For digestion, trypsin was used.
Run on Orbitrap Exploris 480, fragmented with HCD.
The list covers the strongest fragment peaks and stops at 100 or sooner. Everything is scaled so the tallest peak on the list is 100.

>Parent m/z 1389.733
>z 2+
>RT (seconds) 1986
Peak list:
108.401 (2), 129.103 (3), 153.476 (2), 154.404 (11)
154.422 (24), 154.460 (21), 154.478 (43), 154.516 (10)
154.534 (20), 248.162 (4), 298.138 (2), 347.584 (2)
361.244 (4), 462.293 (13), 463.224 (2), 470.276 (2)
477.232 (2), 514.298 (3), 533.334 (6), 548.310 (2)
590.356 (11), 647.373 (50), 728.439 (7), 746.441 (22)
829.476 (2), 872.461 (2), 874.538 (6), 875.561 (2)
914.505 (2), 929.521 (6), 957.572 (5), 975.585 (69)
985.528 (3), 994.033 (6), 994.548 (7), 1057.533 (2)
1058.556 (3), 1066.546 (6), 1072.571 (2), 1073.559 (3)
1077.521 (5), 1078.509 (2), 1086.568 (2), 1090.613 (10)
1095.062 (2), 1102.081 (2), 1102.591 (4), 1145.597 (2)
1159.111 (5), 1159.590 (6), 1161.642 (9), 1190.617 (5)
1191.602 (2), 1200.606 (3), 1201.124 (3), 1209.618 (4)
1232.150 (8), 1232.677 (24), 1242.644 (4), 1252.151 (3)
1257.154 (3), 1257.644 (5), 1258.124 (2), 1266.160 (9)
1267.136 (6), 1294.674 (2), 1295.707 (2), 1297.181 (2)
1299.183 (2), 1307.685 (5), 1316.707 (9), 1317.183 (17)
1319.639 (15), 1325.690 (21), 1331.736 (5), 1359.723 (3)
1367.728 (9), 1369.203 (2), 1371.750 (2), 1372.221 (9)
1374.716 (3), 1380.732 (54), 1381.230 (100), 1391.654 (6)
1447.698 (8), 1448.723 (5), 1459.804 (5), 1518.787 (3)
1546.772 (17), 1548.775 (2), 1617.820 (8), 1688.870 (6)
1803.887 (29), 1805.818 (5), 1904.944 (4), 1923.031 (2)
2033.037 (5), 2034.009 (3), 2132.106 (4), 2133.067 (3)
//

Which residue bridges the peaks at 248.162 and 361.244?
Subtraction gives 113.082, which matches the residue mass of leucine or isoleucine (L/I) (113.084).

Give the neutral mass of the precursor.
Subtract 1.00728 from the m/z and multiply the result by 2: 2777.451 Da.

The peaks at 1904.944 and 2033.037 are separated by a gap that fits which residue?
The step is 128.093; lysine (K) has residue mass 128.095 and matches it.

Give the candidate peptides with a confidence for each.
VSEFLSEERLEQVAADTKVGGATLTK, probability 99%

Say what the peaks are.
1381.230 = prec-NH3++ | 975.585 = y10+ | 1380.732 = prec-H2O++ | 647.373 = y7+ | 1803.887 = b16+ | 1232.677 = y13+ | 746.441 = y8+ | 1546.772 = b13+ | 1319.639 = b11+ | 462.293 = y4+ | 590.356 = y6+ | 1090.613 = y11+ | 1266.160 = b24++ | 1161.642 = y12+ | 1232.150 = y23++ | 1617.820 = b14+ | 1447.698 = b12+ | 728.439 = y8-H2O+ | 1066.546 = b19++ | 1688.870 = b15+ | 994.033 = y19++ | 929.521 = y18++ | 533.334 = y5+ | 874.538 = y9+ | 1459.804 = y15+ | 1257.644 = b24-NH3++ | 2033.037 = b18+ | 1077.521 = b9+ | 1190.617 = b10+ | 1331.736 = y14+ | 957.572 = y10-H2O+ | 1307.685 = b25-H2O++ | 2132.106 = b19+ | 248.162 = y2+ | 1102.591 = y21++ isotope | 1904.944 = b17+ | 361.244 = y3+ | 1209.618 = b23++ | 1518.787 = a13+ | 129.103 = y1-H2O+ | 1257.154 = b24-H2O++ | 985.528 = y19-NH3++ | 1200.606 = b23-H2O++ | 1058.556 = y20++ | 1102.081 = y21++ | 1057.533 = b19-H2O++ | 298.138 = b3-H2O+ | 463.224 = b4+ | 1095.062 = b20++ | 477.232 = int. SEFL

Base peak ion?
m/z 1381.230 is prec-NH3++: the whole peptide after loss of ammonia.

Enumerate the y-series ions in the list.
y2, y3, y4, y5, y6, y7, y8, y9, y10, y11, y12, y13, y14, y15, y18, y19, y20, y21 and y23.